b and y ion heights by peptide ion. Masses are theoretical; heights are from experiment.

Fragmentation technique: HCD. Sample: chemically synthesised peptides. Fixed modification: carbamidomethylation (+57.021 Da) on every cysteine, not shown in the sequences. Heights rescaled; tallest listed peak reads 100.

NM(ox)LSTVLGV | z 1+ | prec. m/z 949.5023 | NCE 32
262.086 100 b2
288.192 5 y3
375.170 70 b3
387.260 1 y4
462.202 26 b4
662.318 12 b6
775.402 4 b7
832.423 1 b8

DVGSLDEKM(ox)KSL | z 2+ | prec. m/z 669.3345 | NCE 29
132.102 4 y1
215.103 50 b2
219.134 21 y2
272.124 25 b3
347.229 14 y3
359.156 26 b4
433.718 3 y7^2+
472.240 9 b5
490.260 8 y8^2+
494.264 11 y4
533.776 19 y9^2+
560.271 16 b10^2+
562.287 100 y10^2+
587.267 10 b6
603.787 46 b11^2+
611.821 37 y11^2+
622.359 11 y5
716.310 5 b7
751.402 18 y6
844.405 3 b8
866.429 31 y7
979.513 19 y8
991.440 8 b9
1066.545 9 y9
1119.535 7 b10
1123.566 34 y10

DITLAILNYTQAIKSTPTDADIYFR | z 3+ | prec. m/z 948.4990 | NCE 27
175.119 5 y1
229.118 32 b2
322.187 3 y2
330.166 59 b3
443.250 29 b4
485.251 7 y3
514.287 82 b5
549.267 25 y9^2+
598.335 12 y4
599.791 2 y10^2+
627.371 33 b6
707.354 38 y12^2+
713.362 4 y5
740.455 8 b7
763.896 5 y13^2+
784.399 17 y6
799.415 8 y14^2+
863.444 9 y15^2+
899.426 4 y7
913.968 21 y16^2+
995.499 23 y17^2+
1000.473 7 y8
1017.562 5 b9
1052.521 75 y18^2+
1097.526 88 y9
1109.063 100 y19^2+
1165.605 75 y20^2+
1198.574 10 y10
1201.124 74 y21^2+
1257.666 18 y22^2+
1285.606 24 y11
1308.189 16 y23^2+
1317.705 7 b12
1413.701 15 y12
1430.789 4 b13
1526.785 4 y13
1746.964 2 b16

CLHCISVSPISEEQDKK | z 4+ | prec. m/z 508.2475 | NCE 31
147.113 34 y1
275.208 32 y2
286.109 6 b4^2+
358.521 23 y9^3+
386.167 20 b6^2+
387.531 4 y10^3+
390.235 3 y3
411.181 27 b3
432.209 18 y7^2+
479.218 12 b8^2+
488.751 14 y8^2+
518.293 4 y4
527.744 4 b9^2+
537.277 94 y9^2+
571.212 32 b4
580.793 60 y10^2+
630.328 10 y11^2+
647.336 25 y5
673.844 6 y12^2+
684.296 21 b5
771.328 35 b6
776.378 25 y6
863.411 100 y7
870.396 6 b7
957.428 7 b8
976.495 16 y8
1073.547 12 y9

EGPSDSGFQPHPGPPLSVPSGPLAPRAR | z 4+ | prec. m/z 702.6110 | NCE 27
175.119 3 y1
187.071 2 b2
250.159 1 y4^2+
284.124 1 b3
371.156 2 b4
390.746 1 y7^2+
419.256 1 y8^2+
486.183 3 b5
499.310 2 y4
505.632 14 y15^3+
511.299 21 y10^2+
556.990 30 y17^3+
560.833 1 y11^2+
570.241 1 b11^2+
573.215 1 b6
602.676 10 y18^3+
604.349 5 y12^2+
635.027 50 y19^3+
677.713 14 y20^3+
709.417 11 y14^2+
726.736 20 y21^3+
745.743 67 y22^3+
757.944 8 y15^2+
774.754 100 y23^3+
786.454 6 y16^2+
813.096 50 y24^3+
834.981 61 y17^2+
842.107 30 y25^3+
874.458 8 y26^3+
893.465 3 y27^3+
903.510 3 y18^2+
952.037 11 y19^2+
1021.590 3 y10

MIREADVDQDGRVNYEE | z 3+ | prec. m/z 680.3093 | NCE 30
148.060 76 y1
201.120 4 b3^2+
277.103 5 y2
358.673 9 b6^2+
401.233 5 b3
440.166 4 y3
465.721 12 b8^2+
530.276 4 b4
601.313 8 b5
693.825 20 b12^2+
716.340 62 b6
743.359 13 b13^2+
800.381 100 b14^2+
809.379 5 y6
815.408 30 b7
866.400 12 y7
881.912 70 b15^2+
930.435 36 b8
946.434 79 b16^2+
981.427 17 y8
1173.521 11 b10

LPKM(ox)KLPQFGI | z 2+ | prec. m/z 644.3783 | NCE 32
132.102 7 y1
189.123 17 y2
211.144 15 b2
336.192 19 y3
339.239 10 b3
464.250 6 y4
476.786 16 b8^2+
486.274 5 b4
539.310 21 y9^2+
550.320 20 b9^2+
561.303 75 y5
578.831 13 b10^2+
587.836 100 y10^2+
614.369 28 b5
674.387 9 y6
727.453 24 b6
802.482 9 y7
949.518 20 y8
952.565 8 b8
1077.613 19 y9
1174.665 9 y10

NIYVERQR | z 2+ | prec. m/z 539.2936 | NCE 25
175.119 52 y1
228.134 95 b2
303.178 18 y2
344.198 5 y5^2+
391.198 36 b3
425.730 42 y6^2+
459.279 100 y3
482.272 15 y7^2+
490.266 24 b4
588.321 15 y4
619.309 38 b5
687.390 15 y5
775.410 13 b6
850.453 32 y6
903.468 40 b7

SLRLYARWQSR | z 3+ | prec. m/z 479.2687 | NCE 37
175.119 57 y1
179.116 2 b3^2+
201.123 36 b2
262.151 31 y2
288.648 3 y4^2+
357.224 35 b3
366.699 5 y5^2+
390.210 45 y3
402.217 12 y6^2+
430.759 35 b7^2+
470.309 21 b4
483.749 42 y7^2+
523.798 7 b8^2+
540.291 100 y8^2+
576.289 76 y4
587.828 23 b9^2+
631.344 18 b10^2+
633.372 33 b5
704.409 19 b6

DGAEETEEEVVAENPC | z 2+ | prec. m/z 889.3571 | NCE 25
173.056 1 b2
179.048 8 y1
244.093 2 b3
276.101 100 y2
373.135 3 b4
390.144 13 y3
502.178 2 b5
519.187 2 y4
590.224 8 y5
603.226 1 b6
689.292 4 y6
732.268 3 b7
788.361 2 y7
861.311 4 b8
990.353 9 b9
1089.422 16 b10
1188.490 10 b11
1259.527 5 b12
1388.570 3 b13

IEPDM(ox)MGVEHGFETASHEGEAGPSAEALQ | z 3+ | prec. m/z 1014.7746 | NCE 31
147.076 100 y1
243.134 39 b2
260.160 43 y2
331.198 4 y3
460.240 2 y4
715.362 2 y7
733.290 3 b6
889.379 2 b8
1007.419 2 b18^2+
1018.422 2 b9
1035.930 2 b19^2+
1100.452 5 b20^2+
1135.970 13 b21^2+
1155.481 4 b10
1164.481 10 b22^2+
1212.502 2 b11
1213.007 1 b23^2+
1256.523 4 b24^2+
1292.042 3 b25^2+
1356.563 10 b26^2+
1359.571 2 b12
1382.618 1 y14
1392.082 11 b27^2+
1400.595 2 y27^2+

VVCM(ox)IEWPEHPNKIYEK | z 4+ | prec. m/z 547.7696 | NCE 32
147.113 18 y1
199.144 13 b2
276.155 8 y2
276.655 1 y4^2+
359.175 15 b3
418.887 11 y10^3+
439.219 14 y3
446.250 9 y7^2+
480.914 1 y11^3+
506.210 23 b4
514.780 29 y8^2+
552.303 7 y4
579.301 5 y9^2+
619.294 20 b5
627.828 100 y10^2+
663.978 6 y15^3+
680.398 2 y5
720.867 44 y11^2+
748.337 10 b6
794.441 4 y6
841.930 6 y13^2+
891.493 32 y7
915.448 2 y14^2+
1028.552 5 y8
1157.595 2 y9
1254.648 3 y10